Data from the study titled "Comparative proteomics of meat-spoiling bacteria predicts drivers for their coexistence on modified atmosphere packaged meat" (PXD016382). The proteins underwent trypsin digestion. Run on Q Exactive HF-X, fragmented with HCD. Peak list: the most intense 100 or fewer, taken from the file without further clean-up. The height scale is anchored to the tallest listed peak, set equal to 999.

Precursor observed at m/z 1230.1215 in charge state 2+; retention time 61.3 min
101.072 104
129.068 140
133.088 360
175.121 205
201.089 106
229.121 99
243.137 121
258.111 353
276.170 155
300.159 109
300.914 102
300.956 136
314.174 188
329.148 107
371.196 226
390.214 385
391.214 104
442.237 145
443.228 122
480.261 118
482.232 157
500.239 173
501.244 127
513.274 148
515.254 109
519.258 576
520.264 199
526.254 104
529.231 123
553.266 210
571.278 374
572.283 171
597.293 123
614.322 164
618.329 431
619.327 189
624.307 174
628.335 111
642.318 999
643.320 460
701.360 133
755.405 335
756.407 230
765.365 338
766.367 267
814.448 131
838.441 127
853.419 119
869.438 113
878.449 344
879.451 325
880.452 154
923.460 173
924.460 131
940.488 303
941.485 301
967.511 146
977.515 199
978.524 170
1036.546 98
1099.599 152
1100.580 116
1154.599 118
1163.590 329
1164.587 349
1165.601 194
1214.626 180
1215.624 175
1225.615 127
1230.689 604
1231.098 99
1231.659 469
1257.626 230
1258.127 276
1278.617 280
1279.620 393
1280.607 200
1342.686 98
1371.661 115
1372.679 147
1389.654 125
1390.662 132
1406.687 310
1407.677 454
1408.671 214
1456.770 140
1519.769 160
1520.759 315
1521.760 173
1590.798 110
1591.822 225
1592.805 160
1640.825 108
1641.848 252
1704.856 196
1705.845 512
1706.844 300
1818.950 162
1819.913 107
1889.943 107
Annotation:
101.072: a2
129.068: b2
175.121: y1
201.089: AE internal
229.121: EV internal
243.137: EL internal
258.111: b3
276.170: y2
314.174: AEL internal
371.196: b4
390.214: y3
391.214: y3 isotope
482.232: b5-H2O
500.239: b5
519.258: y4
520.264: y4 isotope
553.266: b6-H2O
571.278: b6
572.283: b6 isotope
614.322: a7
618.329: y5
619.327: y5 isotope
624.307: b7-H2O
642.318: b7
643.320: b7 isotope
755.405: b8
756.407: b8 isotope
765.365: y6
766.367: y6 isotope
814.448: y7-CH4SO
869.438: b9
878.449: y7
879.451: y7 isotope
880.452: y7 2nd isotope
923.460: b10-NH3
924.460: b10-NH3 isotope
940.488: b10
941.485: b10 isotope
977.515: y8
978.524: y8 isotope
1036.546: b11-NH3
1163.590: y10
1164.587: y10 isotope
1278.617: y11
1279.620: b13-NH3
1389.654: y12-NH3
1390.662: y12-NH3 isotope
1406.687: y12
1519.769: y13
1590.798: y14
1704.856: y15
Proposed sequence: GAELEAAINALQDGEVLM[Oxidation]VENTR
Estimated confidence: very strong
Molecular formula: C102H171N29O39S | Calculated monoisotopic mass: 2458.2010 Da | Matched intensity: 58% | Species: Leuconostoc gelidum | Observed mass: 2458.228 Da